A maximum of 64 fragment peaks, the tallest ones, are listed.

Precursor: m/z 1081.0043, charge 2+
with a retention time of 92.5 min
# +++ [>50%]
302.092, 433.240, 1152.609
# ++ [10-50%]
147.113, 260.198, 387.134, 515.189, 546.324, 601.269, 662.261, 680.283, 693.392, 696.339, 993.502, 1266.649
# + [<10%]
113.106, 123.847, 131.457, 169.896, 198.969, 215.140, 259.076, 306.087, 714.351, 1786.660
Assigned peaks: 147.113 is y1 | 433.240 is y4 | 546.324 is y5 | 693.392 is y6 | 1152.609 is y10 | 1266.649 is y11 | 259.076 is b2-H2O | 387.134 is b3-H2O | 515.189 is b4-H2O | 662.261 is b5-H2O
Candidate peptides:
#1 EM(ox)QQFSQNPTNFFISQAK: probable
Modified residues: oxidation on M2
Calculated monoisotopic mass: 2159.9946 Da
Intensity explained: 48%
Bonds covered: 6 of 17
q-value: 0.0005
From protein: ABC transporter ATP-binding protein (BSQ49_00855, A0A3S6QRM8)
Observed mass: 2159.994 Da
Residues the ladder does not order: E1-Q7, P9-F12, S15-A17

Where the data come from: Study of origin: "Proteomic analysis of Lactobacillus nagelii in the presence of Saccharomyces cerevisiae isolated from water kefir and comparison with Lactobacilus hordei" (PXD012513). Conditions of this sample: organism: Liquorilactobacillus hordei; strain: TMW 1.1822; material: whole culture cells; treatment: none (single culture); time: 10 hour; medium: water kefir medium. Digestion of the proteins employed trypsin. The measurements used Q Exactive HF as the mass spectrometer and HCD for fragmentation.